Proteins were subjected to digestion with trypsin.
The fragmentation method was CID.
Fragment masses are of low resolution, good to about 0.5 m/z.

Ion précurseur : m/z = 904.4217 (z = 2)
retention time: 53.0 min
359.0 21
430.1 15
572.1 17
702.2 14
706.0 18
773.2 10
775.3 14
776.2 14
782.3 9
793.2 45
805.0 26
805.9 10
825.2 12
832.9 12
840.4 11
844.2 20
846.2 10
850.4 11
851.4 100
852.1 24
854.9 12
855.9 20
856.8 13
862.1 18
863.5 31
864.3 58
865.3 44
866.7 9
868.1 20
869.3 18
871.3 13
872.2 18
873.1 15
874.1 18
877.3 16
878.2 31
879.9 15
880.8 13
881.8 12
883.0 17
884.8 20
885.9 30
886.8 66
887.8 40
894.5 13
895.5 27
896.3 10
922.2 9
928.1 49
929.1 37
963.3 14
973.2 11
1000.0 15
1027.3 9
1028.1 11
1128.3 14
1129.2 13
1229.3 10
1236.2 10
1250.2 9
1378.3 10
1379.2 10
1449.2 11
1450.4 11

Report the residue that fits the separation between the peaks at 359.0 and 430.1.
It works out to 71.1, which fits alanine (A) (residue mass 71.0).

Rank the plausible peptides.
DGSGDFTTVGEAVAAAPDK (prob. 0.99)

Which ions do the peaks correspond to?
y3+: 359.0
y4+: 430.1
y6+: 572.1
y9+: 871.3
parent-H2O++: 895.5

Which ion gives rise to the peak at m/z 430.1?
Ion: y4+. m/z: 430.1. Corresponds to the last 4 residues (APDK), charge 1+.

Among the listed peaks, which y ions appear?
y3, y4, y6 and y9.